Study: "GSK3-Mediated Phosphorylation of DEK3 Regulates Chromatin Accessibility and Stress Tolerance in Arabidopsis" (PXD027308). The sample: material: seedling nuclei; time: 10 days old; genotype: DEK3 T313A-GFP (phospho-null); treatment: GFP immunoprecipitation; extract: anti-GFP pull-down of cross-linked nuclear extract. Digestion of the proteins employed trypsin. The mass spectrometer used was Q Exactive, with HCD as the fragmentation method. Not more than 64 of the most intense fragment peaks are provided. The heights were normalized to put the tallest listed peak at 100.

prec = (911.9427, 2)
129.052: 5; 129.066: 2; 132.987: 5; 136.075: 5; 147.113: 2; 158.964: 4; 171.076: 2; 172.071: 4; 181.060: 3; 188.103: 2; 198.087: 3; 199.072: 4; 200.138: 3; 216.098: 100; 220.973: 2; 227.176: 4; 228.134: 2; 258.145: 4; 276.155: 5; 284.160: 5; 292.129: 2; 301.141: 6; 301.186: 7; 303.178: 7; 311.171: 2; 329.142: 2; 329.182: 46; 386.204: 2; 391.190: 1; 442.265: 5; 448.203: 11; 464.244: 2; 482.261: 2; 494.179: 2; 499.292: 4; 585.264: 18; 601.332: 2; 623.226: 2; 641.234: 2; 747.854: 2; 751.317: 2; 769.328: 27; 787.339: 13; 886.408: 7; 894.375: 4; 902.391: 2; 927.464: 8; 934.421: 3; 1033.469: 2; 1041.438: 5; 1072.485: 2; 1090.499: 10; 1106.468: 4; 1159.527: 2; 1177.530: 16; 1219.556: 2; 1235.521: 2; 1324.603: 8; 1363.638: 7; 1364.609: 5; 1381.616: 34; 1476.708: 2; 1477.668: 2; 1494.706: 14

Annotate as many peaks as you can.
216.098 b2 | 329.182 b3 | 1381.616 y12 | 769.328 y6-H2O | 585.264 y5 | 1177.530 y10 | 1494.706 y13 | 787.339 y6 | 448.203 y4 | 1090.499 y9 | 1324.603 y11 | 886.408 y7 | 301.186 a3 | 276.155 y2 | 442.265 b4 | 1364.609 y12-NH3 | 258.145 y2-H2O | 199.072 b2-NH3 | 499.292 b5 | 227.176 int IL | 198.087 b2-H2O | 200.138 int NI-CO | 1159.527 y10-H2O | 188.103 a2 | 1476.708 y13-H2O | 1072.485 y9-H2O | 147.113 y1 | 292.129 int GFS | 747.854 y13^2 | 482.261 b5-NH3 | 1033.469 y8 | 228.134 int NI | 1477.668 y13-NH3 | 311.171 b3-H2O

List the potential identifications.
- TNILGFSGFVW[Oxidation]HGDEK | 90%